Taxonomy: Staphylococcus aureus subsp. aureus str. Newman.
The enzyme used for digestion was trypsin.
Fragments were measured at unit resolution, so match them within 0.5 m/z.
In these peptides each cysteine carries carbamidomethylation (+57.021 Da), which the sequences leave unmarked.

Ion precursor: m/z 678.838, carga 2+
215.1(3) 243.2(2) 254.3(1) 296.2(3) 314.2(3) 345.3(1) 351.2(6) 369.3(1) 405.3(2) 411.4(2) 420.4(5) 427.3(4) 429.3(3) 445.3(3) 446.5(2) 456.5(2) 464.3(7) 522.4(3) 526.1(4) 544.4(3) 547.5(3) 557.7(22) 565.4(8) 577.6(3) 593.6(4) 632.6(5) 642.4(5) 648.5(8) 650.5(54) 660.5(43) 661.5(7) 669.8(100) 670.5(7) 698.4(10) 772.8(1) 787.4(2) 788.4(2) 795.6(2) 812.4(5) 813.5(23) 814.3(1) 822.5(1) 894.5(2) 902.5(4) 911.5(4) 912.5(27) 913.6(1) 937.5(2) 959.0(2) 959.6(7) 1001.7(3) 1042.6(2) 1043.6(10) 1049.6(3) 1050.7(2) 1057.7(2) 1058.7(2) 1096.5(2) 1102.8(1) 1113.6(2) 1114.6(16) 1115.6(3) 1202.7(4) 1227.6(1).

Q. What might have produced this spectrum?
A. EIAMVDYDK(+8)EK(+8) [almost certain, 99%]

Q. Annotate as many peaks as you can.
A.
| m/z | ion |
|---|---|
| 243.2 | b2 |
| 296.2 | b3-18 |
| 314.2 | b3 |
| 420.4 | y3 |
| 427.3 | b4-18 |
| 445.3 | b4 |
| 522.4 | y8^2 |
| 544.4 | b5 |
| 557.7 | y9^2 |
| 669.8 | p-18^2 |
| 698.4 | y5 |
| 813.5 | y6 |
| 814.3 | y6 13C |
| 894.5 | y7-18 |
| 912.5 | y7 |
| 913.6 | y7 13C |
| 937.5 | b8 |
| 1043.6 | y8 |
| 1096.5 | y9-18 |
| 1114.6 | y9 |
| 1115.6 | y9 13C |
| 1202.7 | b10 |

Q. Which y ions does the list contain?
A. y3, y5, y6, y7, y8 and y9.